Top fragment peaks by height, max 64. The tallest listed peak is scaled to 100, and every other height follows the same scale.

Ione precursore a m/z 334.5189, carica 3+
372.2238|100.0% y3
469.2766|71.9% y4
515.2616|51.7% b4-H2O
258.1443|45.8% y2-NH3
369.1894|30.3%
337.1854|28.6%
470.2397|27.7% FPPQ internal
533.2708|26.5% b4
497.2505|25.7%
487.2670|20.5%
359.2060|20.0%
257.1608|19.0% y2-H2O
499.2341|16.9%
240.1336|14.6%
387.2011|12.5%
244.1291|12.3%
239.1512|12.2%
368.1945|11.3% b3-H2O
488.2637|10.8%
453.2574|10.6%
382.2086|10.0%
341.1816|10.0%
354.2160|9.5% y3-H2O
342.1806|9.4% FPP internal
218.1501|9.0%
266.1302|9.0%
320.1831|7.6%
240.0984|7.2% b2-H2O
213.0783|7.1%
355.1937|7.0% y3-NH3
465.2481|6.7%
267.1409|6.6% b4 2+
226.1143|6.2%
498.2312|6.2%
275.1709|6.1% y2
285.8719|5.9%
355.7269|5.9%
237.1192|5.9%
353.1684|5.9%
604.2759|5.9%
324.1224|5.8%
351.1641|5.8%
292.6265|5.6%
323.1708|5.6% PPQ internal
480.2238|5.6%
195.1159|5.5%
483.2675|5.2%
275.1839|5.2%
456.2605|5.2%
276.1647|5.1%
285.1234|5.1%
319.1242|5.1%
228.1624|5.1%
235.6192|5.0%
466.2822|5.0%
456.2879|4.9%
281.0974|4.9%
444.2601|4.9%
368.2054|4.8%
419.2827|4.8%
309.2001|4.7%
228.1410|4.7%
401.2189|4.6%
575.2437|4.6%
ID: EQKFPPQK
Confidence: probable, 85%
Competing matches: none
Modified residues: none
Theoretical neutral mass: 1000.5342 Da
Explained intensity: 48%
Bond coverage: 3 of 7
Peptide ends: one end was not made by the enzyme
Order taken from the database: E1-F4, Q7-K8

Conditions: Recorded on timsTOF Pro.